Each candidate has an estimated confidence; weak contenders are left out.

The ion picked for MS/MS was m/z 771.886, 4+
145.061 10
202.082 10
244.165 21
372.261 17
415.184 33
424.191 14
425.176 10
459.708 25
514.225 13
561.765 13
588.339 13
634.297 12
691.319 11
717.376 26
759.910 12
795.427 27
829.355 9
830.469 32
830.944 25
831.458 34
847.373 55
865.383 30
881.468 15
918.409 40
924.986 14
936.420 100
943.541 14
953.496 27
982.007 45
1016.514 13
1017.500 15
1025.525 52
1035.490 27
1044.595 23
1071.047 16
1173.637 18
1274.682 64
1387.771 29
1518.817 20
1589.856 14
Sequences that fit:
  APGFGGFGSSAVSGGSTAAMITETIIETDKPK | very likely
Mods: none | Chemical formula: C134H214N34O47S | Calculated monoisotopic mass: 3083.5121 Da | Protein: Coatomer subunit delta (ARCN1, P48444) | Location: 180-211 | Neutral mass: 3083.515 Da
Explained peaks: 145.06 -> int(GS) | 202.08 -> int(SGG) | 244.17 -> y2 | 372.26 -> y3 | 588.34 -> y5 | 634.30 -> b7 | 691.32 -> b8 | 717.38 -> y6 | 759.91 -> y13++ | 795.43 -> y14++ | 830.47 -> y7 | 830.94 -> y15++ | 847.37 -> b10-H2O | 865.38 -> b10 | 881.47 -> y16++ | 918.41 -> b11-H2O | 924.99 -> y17++ | 936.42 -> b11 | 943.54 -> y8 | 953.50 -> y18++ | 982.01 -> y19++ | 1016.51 -> y20-H2O++ | 1025.53 -> y20++ | 1035.49 -> b12 | 1044.60 -> y9 | 1173.64 -> y10 | 1274.68 -> y11 | 1387.77 -> y12 | 1518.82 -> y13 | 1589.86 -> y14

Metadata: The material is from Homo sapiens. Protease for the digest: trypsin. MS/MS fragmentation: HCD.